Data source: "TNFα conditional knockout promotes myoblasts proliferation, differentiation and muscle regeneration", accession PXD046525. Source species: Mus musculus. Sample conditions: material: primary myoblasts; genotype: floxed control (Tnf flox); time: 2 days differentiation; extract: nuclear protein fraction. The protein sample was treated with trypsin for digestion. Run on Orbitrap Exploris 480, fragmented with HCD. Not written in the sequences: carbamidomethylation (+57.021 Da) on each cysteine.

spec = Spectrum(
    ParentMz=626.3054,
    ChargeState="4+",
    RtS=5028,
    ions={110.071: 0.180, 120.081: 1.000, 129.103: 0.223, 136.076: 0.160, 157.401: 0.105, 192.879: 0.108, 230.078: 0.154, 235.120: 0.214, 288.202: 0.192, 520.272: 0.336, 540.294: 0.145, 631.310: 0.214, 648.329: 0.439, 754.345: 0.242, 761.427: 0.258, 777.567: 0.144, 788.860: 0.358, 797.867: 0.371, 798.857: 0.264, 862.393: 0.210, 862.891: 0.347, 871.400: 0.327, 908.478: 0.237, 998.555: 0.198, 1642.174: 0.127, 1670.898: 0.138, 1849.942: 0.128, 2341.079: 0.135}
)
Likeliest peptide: HPEAMEALRDEIDSFLQSTGQK
Reliability: 90%
Molecular formula: C106H168N30O38S; Monoisotopic mass: 2501.1857 Da; Precursor error: +2.7 ppm; Matched intensity: 71%; Backbone bonds with an ion: 6 of 21; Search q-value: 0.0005; Source protein: Cytochrome P450 7B1 (Cyp7b1, Q60991); Position in protein: 309-330
Identified fragments:
ion	m/z
imm. H	110.071
imm. F	120.081
y1-H2O	129.103
b2	235.120
y5	520.272
y6-NH3	631.310
y6	648.329
b13^2+	754.345
y7	761.427
b14-H2O^2+	788.860
b14^2+	797.867
b15-H2O^2+	862.393
b15-NH3^2+	862.891
b15^2+	871.400
y8	908.478